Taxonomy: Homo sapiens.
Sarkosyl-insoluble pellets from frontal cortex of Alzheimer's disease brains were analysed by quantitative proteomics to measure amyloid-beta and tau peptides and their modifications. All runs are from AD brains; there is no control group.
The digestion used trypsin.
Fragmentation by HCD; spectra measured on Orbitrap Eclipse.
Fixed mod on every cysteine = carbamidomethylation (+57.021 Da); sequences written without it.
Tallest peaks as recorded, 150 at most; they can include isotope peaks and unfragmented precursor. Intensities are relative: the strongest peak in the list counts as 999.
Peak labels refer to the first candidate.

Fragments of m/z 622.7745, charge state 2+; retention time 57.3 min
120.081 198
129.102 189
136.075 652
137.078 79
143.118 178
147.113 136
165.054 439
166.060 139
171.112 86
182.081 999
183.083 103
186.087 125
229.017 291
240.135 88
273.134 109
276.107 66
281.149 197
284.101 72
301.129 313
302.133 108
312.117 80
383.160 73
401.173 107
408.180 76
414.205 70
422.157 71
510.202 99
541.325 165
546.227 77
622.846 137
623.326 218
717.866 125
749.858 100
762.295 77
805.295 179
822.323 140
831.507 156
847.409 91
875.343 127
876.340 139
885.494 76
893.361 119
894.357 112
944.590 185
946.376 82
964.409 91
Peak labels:
| m/z | ion |
|---|---|
| 182.081 | y1 |
| 281.149 | y2 |
| 186.087 | b2 |
| 401.173 | b4 |
| 822.323 | b7 |
| 893.361 | b8 |
| 546.227 | b5-H2O |
| 805.295 | b7-NH3 |
| 875.343 | b8-H2O |
| 876.340 | b8-NH3 |
| 143.118 | AV-CO internal |
| 171.112 | AV internal |
| 422.157 | YEE internal |
| 136.075 | imm Y |
| 137.078 | imm Y isotope |
| 183.083 | y1 isotope |
| 894.357 | b8 isotope |
Candidates: {"GQNTYEEAAVY": 0.99}
Modifications: none
Chemical formula: C54H77N13O21
Monoisotopic mass: 1243.5357 Da
Backbone bonds with an ion: 6 of 10
Organism: Homo sapiens
Precursor neutral mass: 1243.534 Da
Peptide ends: one end was not made by the enzyme